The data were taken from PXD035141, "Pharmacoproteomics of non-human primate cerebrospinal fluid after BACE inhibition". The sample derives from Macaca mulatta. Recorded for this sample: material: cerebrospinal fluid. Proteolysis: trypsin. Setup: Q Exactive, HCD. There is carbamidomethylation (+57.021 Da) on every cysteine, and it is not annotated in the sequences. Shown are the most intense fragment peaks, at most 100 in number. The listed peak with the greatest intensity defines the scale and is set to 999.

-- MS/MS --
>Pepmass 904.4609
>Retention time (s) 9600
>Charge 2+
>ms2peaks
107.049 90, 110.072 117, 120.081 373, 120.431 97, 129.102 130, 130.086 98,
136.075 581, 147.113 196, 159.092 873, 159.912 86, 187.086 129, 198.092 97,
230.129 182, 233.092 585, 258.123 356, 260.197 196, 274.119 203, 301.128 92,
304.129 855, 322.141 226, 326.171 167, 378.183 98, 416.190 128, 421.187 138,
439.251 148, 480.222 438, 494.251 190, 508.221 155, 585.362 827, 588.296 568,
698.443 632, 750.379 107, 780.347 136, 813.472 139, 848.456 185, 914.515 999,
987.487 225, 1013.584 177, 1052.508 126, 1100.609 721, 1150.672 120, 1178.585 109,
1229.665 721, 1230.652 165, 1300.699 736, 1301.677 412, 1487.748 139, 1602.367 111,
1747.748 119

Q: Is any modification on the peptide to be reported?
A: No, nothing to report.

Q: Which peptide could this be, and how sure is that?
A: {"YSAWAESVTDLPEVIK": 0.99}

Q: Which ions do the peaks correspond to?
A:
ion	m/z
y1-H2O	129.10
y1-NH3	130.09
immonium Y	136.08
y1	147.11
immonium W	159.09
int(AW-CO)	230.13
b2-H2O	233.09
int(AW)	258.12
y2	260.20
b3-H2O	304.13
b3	322.14
int(DLP)	326.17
int(SAWA)	416.19
a4	480.22
b4	508.22
y5	585.36
y6	698.44
y7	813.47
y8	914.52
y9	1013.58
y10	1100.61
y11	1229.67
y12	1300.70

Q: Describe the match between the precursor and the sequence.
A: Compared with the calculated m/z (904.4593), the error amounts to +1.8 ppm.

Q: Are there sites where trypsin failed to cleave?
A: Count: 0.

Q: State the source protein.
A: Complement component C7 (C7, A0A1D5Q0A8), residues 415 to 430; it is shared, with other genes numbering 1.

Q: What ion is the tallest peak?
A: m/z 914.515 corresponds to y8, i.e. the last 8 residues (TDLPEVIK), charge 1+.